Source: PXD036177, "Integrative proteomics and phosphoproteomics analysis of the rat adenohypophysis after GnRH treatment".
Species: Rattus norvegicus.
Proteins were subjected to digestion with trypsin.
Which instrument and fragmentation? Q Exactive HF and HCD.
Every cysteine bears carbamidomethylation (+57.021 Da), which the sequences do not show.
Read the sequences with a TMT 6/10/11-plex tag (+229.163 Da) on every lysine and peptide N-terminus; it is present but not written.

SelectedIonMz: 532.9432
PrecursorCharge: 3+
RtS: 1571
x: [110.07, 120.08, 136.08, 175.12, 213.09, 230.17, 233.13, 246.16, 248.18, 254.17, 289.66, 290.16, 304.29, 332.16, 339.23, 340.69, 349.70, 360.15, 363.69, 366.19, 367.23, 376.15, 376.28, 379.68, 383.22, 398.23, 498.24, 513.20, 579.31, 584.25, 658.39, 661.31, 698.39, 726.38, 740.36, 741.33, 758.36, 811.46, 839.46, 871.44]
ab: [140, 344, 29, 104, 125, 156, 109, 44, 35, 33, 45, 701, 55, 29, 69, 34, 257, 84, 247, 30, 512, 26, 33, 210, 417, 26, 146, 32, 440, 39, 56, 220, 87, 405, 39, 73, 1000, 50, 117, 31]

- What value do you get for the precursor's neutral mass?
  Result 1595.808 Da; calc: (m/z − 1.00728) × 3.

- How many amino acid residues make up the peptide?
  It contains 11 residues.

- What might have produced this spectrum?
  HPDFLPYDHAR (99%)

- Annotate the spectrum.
  175.12 y1
246.16 y2
383.22 y3
498.24 y4
661.31 y5
758.36 y6
379.68 y6^2+
871.44 y7
367.23 b1
579.31 b3
290.16 b3^2+
726.38 b4
363.69 b4^2+
839.46 b5
366.19 y3-NH3
741.33 y6-NH3
339.23 a1
698.39 a4
811.46 a5
213.09 internal PD
360.15 internal PDF
376.15 internal PYD
584.25 internal PYDHA
110.07 imm H
120.08 imm F
136.08 imm Y
230.17 cleaved tag

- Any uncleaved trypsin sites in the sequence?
  Zero.